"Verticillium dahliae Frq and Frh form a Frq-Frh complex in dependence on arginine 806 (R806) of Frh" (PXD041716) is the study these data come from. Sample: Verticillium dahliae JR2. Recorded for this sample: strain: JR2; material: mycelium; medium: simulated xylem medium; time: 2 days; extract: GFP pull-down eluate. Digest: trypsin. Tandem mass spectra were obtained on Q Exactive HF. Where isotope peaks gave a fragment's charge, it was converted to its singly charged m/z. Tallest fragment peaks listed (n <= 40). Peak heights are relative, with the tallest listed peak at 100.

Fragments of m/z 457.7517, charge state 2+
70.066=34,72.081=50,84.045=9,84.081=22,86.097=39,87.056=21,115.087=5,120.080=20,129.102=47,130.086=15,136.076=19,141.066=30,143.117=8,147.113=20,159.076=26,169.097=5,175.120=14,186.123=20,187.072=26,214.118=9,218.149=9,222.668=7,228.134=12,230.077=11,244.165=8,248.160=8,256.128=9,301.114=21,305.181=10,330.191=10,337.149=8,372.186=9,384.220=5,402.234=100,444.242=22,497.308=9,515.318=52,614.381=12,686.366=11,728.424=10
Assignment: ADNVLPGTK, confident, 99%
Modified residues: none; Monoisotopic mass: 913.4869 Da; Share of listed intensity explained: 73%; Bonds covered: 7 of 8; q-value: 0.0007; Neutral mass: 913.489 Da
Marked peaks: 147.113 y1 | 248.160 y2 | 305.181 y3 | 402.234 y4 | 515.318 y5 | 614.381 y6 | 728.424 y7 | 187.072 b2 | 301.114 b3 | 129.102 y1-18 | 130.086 y1-17 | 384.220 y4-18 | 497.308 y5-18 | 159.076 a2 | 186.123 internal-NV-28 | 214.118 internal-NV | 230.077 internal-DN | 256.128 internal-PGT | 70.066 immonium P | 72.081 immonium V | 84.081 immonium K-17 | 86.097 immonium L/I | 87.056 immonium N